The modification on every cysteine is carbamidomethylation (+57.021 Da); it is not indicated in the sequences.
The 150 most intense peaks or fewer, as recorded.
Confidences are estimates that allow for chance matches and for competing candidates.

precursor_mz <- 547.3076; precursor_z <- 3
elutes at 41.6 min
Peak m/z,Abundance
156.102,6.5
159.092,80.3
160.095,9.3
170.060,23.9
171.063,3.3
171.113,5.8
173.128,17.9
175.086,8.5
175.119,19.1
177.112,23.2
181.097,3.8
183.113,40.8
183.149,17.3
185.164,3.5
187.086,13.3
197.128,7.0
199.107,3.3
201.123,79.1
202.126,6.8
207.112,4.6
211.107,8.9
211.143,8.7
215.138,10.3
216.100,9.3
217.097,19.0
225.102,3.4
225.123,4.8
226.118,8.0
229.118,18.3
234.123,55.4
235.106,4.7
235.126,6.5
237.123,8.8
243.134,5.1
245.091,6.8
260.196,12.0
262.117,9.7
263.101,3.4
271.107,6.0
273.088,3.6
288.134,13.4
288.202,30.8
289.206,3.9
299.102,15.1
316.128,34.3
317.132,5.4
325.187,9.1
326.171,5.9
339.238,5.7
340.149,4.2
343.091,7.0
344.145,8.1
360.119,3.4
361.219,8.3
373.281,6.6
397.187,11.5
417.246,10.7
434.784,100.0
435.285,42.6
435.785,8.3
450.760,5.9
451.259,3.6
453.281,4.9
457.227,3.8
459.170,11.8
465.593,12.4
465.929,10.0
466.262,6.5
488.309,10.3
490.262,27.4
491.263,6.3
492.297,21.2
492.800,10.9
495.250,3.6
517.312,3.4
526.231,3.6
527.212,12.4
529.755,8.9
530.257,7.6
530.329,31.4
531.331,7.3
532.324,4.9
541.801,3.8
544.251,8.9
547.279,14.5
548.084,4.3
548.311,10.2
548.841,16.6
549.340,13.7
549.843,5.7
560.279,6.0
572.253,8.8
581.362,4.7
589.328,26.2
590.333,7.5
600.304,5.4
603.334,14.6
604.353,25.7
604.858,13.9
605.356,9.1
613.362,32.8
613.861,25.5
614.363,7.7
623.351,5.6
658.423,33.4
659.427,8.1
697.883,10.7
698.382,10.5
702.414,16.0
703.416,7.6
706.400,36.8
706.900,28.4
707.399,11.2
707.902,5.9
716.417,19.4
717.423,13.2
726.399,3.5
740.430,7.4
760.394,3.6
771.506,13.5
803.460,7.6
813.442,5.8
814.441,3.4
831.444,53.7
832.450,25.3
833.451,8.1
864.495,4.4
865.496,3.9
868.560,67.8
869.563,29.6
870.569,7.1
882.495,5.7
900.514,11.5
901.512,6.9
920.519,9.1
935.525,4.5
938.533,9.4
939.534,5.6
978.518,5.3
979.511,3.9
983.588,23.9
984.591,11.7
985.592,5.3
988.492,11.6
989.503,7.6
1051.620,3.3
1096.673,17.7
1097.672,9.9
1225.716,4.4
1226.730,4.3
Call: EVWEIDPLKLEIR
Assignment confidence: firm
Elemental formula: C76H122N18O22 | Share of listed intensity explained: 54%
Assigned peaks: 159.09 is immonium W, 160.10 is immonium W isotope, 175.12 is y1, 183.15 is int(PL-CO), 201.12 is a2, 202.13 is a2 isotope, 211.11 is b2-H2O, 211.14 is int(PL), 215.14 is int(EI-CO), 225.12 is int(EI-H2O), 229.12 is b2, 243.13 is int(EI), 288.13 is int(WE-CO), 288.20 is y2, 289.21 is y2 isotope, 316.13 is int(WE), 317.13 is int(WE) isotope, 326.17 is int(IDP), 339.24 is int(PLK), 397.19 is b3-H2O, 417.25 is y3, 434.78 is y7++, 435.29 is y7++ isotope, 435.79 is y7++ 2nd isotope, 492.30 is y8++, 492.80 is y8++ isotope, 526.23 is b4-H2O, 530.33 is y4, 531.33 is y4 isotope, 581.36 is int(PLKLE), 603.33 is b10-H2O++, 604.35 is y10-H2O++, 604.86 is y10-H2O++ isotope, 605.36 is y10-H2O++ 2nd isotope, 613.36 is y10++, 613.86 is y10++ isotope, 614.36 is y10++ 2nd isotope, 658.42 is y5, 659.43 is y5 isotope, 697.88 is y11-NH3++, 698.38 is y11-NH3++ isotope, 706.40 is y11++, 706.90 is y11++ isotope, 707.40 is y11++ 2nd isotope, 707.90 is y11++ 3rd isotope, 771.51 is y6, 868.56 is y7, 869.56 is y7 isotope, 870.57 is y7 2nd isotope, 983.59 is y8, 984.59 is y8 isotope, 985.59 is y8 2nd isotope, 1096.67 is y9, 1097.67 is y9 isotope, 1225.72 is y10
Probable second peptide in the scan: KVPQVSTPTLVEVSR/3 at m/z 547.32, with 361.22 is y3, 453.28 is b4, 490.26 is y4, 589.33 is y5, 702.41 is y6, 740.43 is b7, 803.46 is y7, 900.51 is y8, 938.53 is b9, 1051.62 is b10

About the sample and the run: The sample comes from Nicotiana benthamiana. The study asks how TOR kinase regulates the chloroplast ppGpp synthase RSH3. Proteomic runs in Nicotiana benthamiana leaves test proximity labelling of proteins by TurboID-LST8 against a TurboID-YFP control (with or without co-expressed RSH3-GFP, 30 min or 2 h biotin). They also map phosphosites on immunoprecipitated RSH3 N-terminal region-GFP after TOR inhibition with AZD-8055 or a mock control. Sample details: material: leaf; treatment: biotin labelling; extract: streptavidin enrichment of biotinylated proteins. Protein cleavage by trypsin. Peptides were fragmented with HCD and the spectra were recorded on Q Exactive.